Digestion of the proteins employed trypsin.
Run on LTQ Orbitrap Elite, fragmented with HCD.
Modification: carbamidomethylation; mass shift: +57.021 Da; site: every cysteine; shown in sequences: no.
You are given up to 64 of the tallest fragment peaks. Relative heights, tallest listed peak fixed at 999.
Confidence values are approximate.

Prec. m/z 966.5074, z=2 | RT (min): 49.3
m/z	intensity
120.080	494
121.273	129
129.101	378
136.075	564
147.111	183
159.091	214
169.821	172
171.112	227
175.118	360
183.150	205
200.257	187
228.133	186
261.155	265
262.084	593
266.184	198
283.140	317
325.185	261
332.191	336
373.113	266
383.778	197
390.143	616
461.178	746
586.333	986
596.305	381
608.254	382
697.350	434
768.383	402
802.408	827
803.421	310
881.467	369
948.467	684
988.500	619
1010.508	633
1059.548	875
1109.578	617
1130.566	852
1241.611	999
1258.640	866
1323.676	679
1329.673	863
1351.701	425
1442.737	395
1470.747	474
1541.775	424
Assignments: [(175.118, "y1 +R"), (586.333, "y5"), (802.408, "y7 +SE"), (988.500, "y9 +SV"), (1059.548, "y10 +A"), (1130.566, "y11 +A"), (1258.640, "y12 +Q"), (1329.673, "y13 +A"), (1442.737, "y14 +L"), (697.350, "y6-H2O"), (1241.611, "y12-NH3"), (120.080, "imm. F")]
Potential peptides:
1. FSIAALAQAASVSEPTVNR: 99%
Mods: none; Mass error: -5.7 ppm; Matched intensity: 42%; Observed mass: 1931.000 Da; Order not shown by the fragments: F1-A5, S11-V12, S13-E14, P15-N18